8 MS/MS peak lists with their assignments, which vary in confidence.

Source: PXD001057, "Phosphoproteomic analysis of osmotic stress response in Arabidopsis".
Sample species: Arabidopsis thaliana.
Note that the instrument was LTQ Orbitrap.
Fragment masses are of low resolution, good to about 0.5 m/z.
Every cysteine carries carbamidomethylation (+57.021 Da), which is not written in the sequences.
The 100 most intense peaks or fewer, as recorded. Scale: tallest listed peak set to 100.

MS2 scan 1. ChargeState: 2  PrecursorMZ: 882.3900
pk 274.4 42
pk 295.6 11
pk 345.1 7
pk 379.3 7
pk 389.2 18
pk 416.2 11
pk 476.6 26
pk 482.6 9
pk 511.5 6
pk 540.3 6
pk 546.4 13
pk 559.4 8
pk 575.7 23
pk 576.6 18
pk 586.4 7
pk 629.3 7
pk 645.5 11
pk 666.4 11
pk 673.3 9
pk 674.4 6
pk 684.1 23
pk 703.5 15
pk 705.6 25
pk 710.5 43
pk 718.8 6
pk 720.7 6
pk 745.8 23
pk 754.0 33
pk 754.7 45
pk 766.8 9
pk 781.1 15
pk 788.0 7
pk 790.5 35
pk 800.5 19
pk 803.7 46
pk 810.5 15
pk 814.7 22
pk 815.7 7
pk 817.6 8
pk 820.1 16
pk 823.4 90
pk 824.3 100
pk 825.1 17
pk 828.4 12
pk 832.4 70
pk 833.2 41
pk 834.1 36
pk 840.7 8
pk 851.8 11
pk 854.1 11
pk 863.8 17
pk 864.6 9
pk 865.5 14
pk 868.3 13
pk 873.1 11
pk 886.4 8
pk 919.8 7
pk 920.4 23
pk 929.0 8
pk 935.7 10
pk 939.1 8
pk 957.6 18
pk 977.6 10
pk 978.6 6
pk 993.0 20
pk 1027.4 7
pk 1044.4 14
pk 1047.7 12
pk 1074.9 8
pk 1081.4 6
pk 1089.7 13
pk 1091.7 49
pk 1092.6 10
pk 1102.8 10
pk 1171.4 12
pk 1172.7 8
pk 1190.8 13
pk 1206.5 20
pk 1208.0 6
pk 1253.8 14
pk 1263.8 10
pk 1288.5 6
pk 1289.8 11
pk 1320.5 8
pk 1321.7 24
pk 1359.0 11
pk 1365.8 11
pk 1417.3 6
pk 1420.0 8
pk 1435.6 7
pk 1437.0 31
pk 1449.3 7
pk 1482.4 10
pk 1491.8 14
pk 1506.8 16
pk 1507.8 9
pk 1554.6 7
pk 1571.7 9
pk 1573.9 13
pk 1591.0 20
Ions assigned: y2 274.4, y3 389.2, y4 476.6, y5 575.7, y6 703.5, y7 790.5, y8 919.8, y10 1091.7, y10++ 546.4, y11 1206.5, y13 1435.6, y13++ 718.8, y14 1506.8, y14++ 754.0, y15++ 803.7, b7 673.3, b13 1288.5, b6-H2O 540.3, b9-NH3 828.4, b10-NH3 957.6, b12-NH3 1172.7, b16-H2O 1571.7, a7 645.5, y10 isotope 1092.6, y14 isotope 1507.8
Possible sequences:
  SAVADNDN[Deamidated]GESQVSDVR (prob. 0.99)
Modifications: deamidation on N8
Molecular formula: C68H110N22O33
Precursor neutral mass: 1762.765 Da

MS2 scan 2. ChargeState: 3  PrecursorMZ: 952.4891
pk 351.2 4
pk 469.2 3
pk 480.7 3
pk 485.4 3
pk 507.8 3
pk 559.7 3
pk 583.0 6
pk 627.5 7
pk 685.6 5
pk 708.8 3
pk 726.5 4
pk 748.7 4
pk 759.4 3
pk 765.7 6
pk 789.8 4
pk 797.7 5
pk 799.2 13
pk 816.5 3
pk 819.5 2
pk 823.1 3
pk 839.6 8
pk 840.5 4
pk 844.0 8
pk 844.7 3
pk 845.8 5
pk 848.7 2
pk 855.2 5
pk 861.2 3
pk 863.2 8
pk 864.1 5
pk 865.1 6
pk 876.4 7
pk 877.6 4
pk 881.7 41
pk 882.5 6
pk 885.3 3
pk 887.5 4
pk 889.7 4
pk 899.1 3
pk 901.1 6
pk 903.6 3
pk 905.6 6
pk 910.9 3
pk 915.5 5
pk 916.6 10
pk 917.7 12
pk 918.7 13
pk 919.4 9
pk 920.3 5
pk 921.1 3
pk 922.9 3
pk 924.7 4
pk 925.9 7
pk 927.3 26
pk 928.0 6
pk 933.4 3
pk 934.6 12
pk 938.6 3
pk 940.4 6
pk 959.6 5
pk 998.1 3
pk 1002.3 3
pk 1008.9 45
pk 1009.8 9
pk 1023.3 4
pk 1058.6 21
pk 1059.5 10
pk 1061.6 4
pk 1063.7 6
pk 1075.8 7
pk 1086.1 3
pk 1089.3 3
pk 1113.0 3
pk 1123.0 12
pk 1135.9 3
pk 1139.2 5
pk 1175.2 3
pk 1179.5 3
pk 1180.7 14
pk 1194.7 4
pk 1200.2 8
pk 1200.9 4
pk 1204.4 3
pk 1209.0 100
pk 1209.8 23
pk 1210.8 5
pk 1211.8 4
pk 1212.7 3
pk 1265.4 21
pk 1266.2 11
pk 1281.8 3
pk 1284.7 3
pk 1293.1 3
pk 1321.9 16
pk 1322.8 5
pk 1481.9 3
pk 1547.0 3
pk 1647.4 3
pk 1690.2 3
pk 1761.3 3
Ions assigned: y13++ 799.2, y15++ 927.3, y16++ 1008.9, y17++ 1058.6, y18++ 1123.0, y19++ 1180.7, y20++ 1209.0, y21++ 1265.4, y22++ 1321.9, y22+++ 881.7, b8 839.6, y9-NH3 1061.6, y15-H2O++ 918.7, y20-H2O++ 1200.2, b8 isotope 840.5
Possible sequences:
  LVLLGDEVYQQN[Deamidated]IYQDERPFISSK (prob. 0.40)
  LVLLGDEVYQQNIYQ[Deamidated]DERPFISSK (prob. 0.20)
  LVLLGDEVYQQ[Deamidated]NIYQDERPFISSK (prob. 0.20)
  LVLLGDEVYQ[Deamidated]QNIYQDERPFISSK (prob. 0.15)
Precursor neutral mass: 2854.445 Da

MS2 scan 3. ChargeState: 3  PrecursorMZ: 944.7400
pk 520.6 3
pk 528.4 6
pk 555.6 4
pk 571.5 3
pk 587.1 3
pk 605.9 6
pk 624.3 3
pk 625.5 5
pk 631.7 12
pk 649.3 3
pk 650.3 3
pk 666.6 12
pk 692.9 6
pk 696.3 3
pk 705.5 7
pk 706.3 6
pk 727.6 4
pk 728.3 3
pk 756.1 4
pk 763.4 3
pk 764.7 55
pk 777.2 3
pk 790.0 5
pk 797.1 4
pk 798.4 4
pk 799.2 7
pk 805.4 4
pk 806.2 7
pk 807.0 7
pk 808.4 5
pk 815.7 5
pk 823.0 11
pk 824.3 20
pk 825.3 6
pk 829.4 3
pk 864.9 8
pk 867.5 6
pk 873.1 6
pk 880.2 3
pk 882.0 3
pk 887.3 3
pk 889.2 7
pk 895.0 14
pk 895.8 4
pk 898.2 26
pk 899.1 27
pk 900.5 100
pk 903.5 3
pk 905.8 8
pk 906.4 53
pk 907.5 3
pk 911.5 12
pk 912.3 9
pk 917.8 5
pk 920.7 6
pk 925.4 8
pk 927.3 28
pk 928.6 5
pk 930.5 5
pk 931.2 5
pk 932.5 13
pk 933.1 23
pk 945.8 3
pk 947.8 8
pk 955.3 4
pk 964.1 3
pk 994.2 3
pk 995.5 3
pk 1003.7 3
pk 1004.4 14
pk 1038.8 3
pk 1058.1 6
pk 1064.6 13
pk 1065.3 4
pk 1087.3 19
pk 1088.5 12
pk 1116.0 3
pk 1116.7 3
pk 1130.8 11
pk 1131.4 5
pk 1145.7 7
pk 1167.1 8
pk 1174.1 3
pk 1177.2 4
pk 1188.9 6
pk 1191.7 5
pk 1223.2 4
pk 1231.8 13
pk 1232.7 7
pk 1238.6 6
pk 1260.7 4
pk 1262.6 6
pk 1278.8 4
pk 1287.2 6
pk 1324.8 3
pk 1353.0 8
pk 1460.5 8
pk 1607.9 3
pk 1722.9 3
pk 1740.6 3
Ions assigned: y10++ 631.7, y13++ 764.7, y15++ 899.1, y16++ 947.8, y17++ 1004.4, y18++ 1087.3, y19++ 1130.8, y21++ 1231.8, b7-H3PO4 728.3, b16++ or y7-NH3 900.5
Possible sequences:
  QLQDSSS[Phospho]LPS[Phospho]TPVADNN[Deamidated]ENKIEER (prob. 0.25)
  QLQDSSS[Phospho]LPST[Phospho]PVADNN[Deamidated]ENKIEER (prob. 0.20)
  QLQDSSS[Phospho]LPST[Phospho]PVADN[Deamidated]NENKIEER (prob. 0.15)
  QLQDSSS[Phospho]LPST[Phospho]PVADNNEN[Deamidated]KIEER (prob. 0.15)
Precursor neutral mass: 2831.198 Da

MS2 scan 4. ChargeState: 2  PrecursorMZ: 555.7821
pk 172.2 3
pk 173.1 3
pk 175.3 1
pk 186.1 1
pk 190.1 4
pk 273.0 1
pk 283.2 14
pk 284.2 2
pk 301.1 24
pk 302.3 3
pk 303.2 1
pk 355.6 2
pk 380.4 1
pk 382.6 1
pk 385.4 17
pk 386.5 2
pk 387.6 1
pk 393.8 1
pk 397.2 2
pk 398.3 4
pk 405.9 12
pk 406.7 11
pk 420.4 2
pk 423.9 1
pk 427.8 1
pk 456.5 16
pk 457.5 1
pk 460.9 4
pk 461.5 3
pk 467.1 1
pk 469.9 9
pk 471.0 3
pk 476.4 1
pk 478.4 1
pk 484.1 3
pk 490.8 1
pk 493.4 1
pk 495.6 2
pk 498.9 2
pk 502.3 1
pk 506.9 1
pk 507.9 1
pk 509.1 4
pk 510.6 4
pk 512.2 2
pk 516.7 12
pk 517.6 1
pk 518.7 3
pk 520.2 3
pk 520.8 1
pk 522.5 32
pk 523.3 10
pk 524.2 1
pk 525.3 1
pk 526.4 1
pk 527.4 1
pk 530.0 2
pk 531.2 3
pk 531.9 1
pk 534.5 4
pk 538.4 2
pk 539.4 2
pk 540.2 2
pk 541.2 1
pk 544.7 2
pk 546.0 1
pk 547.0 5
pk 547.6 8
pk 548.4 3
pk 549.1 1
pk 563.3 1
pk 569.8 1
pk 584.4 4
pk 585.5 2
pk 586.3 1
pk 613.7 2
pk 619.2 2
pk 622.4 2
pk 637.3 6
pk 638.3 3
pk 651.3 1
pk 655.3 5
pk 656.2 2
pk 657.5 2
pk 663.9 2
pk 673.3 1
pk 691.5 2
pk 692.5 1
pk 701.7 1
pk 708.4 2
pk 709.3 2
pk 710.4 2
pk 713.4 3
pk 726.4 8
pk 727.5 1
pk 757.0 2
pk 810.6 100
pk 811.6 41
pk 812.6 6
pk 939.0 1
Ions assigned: y3 385.4, y4 456.5, y5 584.4, y6 713.4, y7 810.6, y7++ 405.9, y8++ 469.9, b3 301.1, b4 398.3, b6 655.3, b7 726.4, b3-H2O 283.2, b6-H2O 637.3, b7-H2O 708.4, p-H2O++ 547.0, y3 isotope 386.5, y4 isotope 457.5, b6 isotope 656.2, b7 isotope 727.5, y7 isotope 811.6
Possible sequences:
  N[Deamidated]GQPEQAPLR (prob. 0.90)
  NGQ[Deamidated]PEQAPLR (prob. 0.05)
Modifications: deamidation on N1
Molecular formula: C46H75N15O17
Precursor neutral mass: 1109.550 Da

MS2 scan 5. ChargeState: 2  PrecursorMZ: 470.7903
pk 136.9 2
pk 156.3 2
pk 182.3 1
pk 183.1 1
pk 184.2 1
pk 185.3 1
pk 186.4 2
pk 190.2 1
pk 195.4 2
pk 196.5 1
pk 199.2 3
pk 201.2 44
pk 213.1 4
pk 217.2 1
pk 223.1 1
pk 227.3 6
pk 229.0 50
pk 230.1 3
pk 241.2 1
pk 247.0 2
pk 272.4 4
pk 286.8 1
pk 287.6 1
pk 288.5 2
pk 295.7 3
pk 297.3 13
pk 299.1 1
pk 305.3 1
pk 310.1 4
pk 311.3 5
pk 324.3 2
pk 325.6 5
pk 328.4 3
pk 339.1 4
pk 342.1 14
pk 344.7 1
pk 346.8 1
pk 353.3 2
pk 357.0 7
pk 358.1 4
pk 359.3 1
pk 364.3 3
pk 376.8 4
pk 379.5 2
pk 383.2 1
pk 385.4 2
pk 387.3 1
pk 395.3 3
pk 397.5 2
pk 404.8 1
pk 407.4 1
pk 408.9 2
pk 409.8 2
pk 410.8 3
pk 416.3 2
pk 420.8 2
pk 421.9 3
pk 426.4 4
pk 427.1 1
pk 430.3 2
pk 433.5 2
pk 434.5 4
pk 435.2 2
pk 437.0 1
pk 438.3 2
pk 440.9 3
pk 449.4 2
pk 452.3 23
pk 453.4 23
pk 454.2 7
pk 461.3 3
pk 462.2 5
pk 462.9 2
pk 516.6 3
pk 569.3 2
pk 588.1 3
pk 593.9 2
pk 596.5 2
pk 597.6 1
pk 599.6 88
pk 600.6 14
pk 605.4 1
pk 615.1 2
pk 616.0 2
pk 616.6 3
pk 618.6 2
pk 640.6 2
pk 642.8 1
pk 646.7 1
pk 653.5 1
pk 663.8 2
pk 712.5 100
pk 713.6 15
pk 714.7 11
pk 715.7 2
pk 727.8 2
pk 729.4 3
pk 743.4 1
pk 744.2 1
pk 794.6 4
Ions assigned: none made
Possible sequences: unassigned
Precursor neutral mass: 939.566 Da

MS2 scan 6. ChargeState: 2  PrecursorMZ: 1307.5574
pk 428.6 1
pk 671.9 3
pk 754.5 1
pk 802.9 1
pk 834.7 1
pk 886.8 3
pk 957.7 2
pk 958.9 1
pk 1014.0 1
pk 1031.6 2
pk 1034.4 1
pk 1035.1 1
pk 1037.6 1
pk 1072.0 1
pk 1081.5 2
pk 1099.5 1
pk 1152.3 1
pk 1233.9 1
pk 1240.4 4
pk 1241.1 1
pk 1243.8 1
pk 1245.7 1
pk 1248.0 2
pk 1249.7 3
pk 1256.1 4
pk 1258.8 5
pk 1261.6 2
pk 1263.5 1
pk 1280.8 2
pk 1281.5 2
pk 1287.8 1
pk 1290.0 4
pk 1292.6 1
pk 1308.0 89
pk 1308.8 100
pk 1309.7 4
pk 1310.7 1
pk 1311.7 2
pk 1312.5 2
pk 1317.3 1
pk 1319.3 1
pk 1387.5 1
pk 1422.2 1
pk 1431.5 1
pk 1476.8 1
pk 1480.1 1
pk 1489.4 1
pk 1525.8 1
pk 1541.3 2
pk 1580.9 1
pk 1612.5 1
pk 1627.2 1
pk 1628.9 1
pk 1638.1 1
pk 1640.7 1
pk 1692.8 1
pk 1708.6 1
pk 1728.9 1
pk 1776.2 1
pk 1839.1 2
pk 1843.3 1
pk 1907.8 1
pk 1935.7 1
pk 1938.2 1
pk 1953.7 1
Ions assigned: y8 886.8, y9 957.7, y10 1072.0, y12 1256.1, y14 1480.1, y15 1580.9, y16 1638.1, y18 1839.1, b17 1728.9, y4-H2O 428.6, y7-H2O 754.5, y17-H3PO4 1627.2, y21-H3PO4++ 1014.0, b13-H3PO4 1261.6, b15-H2O 1525.8, b16-NH3 1640.7, p-H3PO4++ 1258.8
Possible sequences:
  EM[Oxidation]VDGIDNSGTGS[Phospho]PSNANTPQALSR (prob. 0.90)
  EM[Oxidation]VDGIDNSGT[Phospho]GSPSNANTPQALSR (prob. 0.10)
Modifications: oxidation on M2 and phosphorylation on S13
Molecular formula: C100H165N32O46PS
Precursor neutral mass: 2613.100 Da

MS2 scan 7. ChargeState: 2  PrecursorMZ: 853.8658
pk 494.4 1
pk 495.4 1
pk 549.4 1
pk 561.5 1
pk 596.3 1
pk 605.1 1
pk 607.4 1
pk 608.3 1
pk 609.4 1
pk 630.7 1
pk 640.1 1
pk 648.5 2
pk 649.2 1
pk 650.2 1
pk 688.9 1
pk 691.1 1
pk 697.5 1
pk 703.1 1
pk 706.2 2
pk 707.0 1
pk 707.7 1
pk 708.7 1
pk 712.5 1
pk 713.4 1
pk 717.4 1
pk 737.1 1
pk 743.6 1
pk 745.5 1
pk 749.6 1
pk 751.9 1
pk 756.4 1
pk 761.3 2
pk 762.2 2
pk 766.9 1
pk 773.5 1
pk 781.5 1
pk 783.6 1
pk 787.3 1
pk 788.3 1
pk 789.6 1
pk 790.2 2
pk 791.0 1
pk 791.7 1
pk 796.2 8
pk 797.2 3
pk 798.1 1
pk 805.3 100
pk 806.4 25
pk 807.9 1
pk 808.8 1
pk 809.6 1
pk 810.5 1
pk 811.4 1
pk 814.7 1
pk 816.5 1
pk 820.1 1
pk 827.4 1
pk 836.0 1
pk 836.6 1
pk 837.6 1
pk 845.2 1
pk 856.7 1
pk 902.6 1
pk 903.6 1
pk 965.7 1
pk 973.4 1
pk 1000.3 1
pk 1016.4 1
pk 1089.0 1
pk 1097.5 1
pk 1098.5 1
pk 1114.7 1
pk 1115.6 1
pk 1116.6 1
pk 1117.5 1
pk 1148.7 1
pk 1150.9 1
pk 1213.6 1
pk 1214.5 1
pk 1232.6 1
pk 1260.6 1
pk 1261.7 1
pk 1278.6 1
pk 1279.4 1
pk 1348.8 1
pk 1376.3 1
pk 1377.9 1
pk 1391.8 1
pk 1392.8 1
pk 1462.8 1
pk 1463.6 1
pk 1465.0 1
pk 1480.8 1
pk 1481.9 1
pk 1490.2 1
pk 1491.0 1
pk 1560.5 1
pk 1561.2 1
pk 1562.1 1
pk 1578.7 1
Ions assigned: none made
Possible sequences: no peptide assigned
Precursor neutral mass: 1705.717 Da

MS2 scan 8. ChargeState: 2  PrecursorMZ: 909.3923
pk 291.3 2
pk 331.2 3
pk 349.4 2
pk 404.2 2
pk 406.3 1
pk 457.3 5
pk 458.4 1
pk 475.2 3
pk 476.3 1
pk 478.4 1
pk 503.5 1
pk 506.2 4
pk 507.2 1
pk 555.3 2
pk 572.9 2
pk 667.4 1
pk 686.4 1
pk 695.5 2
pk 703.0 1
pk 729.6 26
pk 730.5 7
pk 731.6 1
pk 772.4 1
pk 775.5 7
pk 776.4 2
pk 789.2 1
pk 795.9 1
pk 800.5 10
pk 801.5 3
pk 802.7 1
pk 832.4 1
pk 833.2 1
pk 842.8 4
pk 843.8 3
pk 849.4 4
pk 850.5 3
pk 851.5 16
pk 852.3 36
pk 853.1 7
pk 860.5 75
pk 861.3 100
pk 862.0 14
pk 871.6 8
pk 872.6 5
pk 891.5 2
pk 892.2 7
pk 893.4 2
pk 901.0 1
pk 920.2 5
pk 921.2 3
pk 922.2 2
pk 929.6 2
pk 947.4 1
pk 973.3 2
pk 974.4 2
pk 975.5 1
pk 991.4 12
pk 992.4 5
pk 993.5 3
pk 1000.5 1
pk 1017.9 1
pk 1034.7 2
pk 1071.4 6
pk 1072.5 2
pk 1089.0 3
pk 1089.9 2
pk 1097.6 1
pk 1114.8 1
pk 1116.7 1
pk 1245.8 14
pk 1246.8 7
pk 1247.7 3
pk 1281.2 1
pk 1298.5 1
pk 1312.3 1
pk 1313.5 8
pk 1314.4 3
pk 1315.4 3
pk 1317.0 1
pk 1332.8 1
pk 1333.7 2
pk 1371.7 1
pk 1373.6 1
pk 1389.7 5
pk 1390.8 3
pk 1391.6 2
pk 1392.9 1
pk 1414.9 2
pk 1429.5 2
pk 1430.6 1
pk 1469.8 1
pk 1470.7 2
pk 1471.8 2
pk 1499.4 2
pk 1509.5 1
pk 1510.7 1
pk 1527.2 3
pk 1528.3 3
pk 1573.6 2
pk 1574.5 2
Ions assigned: y3 291.3, y7 729.6, y8 800.5, y9 871.6, y12 1245.8, y14 1389.7, y15++ 775.5, b3-H3PO4 331.2, b5-H3PO4 475.2, b7-H3PO4 686.4, b8-H3PO4 849.4, b10-H3PO4 991.4, b10-H2O 1071.4, p-H3PO4++ 860.5, b5-H3PO4 isotope 476.3, y7 isotope 730.5, y8 isotope 801.5, y9 isotope 872.6, b10-H3PO4 isotope 992.4, y12 isotope 1246.8, y14 isotope 1390.8
Possible sequences:
  TS[Phospho]CGSPNYAAPEVISGK (prob. 0.60)
  T[Phospho]SCGSPNYAAPEVISGK (prob. 0.40)
Precursor neutral mass: 1816.770 Da